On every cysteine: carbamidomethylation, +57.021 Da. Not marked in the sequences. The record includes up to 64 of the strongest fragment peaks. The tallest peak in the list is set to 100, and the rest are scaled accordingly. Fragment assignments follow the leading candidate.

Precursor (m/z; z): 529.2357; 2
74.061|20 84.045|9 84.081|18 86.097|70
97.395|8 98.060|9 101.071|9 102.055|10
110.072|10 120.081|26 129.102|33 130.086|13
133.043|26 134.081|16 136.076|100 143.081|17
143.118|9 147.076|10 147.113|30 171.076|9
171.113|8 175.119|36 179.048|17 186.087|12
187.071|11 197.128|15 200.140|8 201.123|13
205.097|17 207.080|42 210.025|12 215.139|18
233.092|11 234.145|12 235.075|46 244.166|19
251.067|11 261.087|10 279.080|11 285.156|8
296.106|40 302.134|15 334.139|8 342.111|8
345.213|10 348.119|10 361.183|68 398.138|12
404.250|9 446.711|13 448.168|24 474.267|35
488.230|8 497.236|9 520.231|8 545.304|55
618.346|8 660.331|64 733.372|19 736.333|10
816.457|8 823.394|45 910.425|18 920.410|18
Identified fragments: 136.08 [immonium Y]; 86.10 [immonium L/I]; 361.18 [y3]; 660.33 [y6]; 545.30 [y5]; 235.08 [b2]; 823.39 [y7]; 207.08 [a2]; 175.12 [y1]; 474.27 [y4]; 910.43 [y8]; 446.71 [y8-H2O++]; 398.14 [b3]; 187.07 [DA internal]; 102.06 [immonium E]; 84.05 [immonium E-H2O]; 497.24 [parent-CH4SO++]; 171.08 [b2-CH4SO]; 143.12 [LG-CO internal]; 520.23 [parent-H2O++]; 171.11 [LG internal]; 334.14 [b3-CH4SO]
Candidates, best first:
  M(+15.99)SYDALGER, 0.99
Modified residues: oxidation on M1
Mass error: +2.1 ppm
Bond coverage: 7 of 8
From protein: Ependymin (PLOB_00028505, A0ABN8RVK4)
Neutral mass: 1056.457 Da
Order not shown by the fragments: G7-E8

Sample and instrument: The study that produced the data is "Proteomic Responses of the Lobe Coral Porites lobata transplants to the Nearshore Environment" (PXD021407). The sample originates from Porites lobata. Experimental condition: material: coral fragment; extract: host S9 post-mitochondrial protein fraction, tryptic digest. Peptides were produced with trypsin as the protease. Measured on Q Exactive (HCD).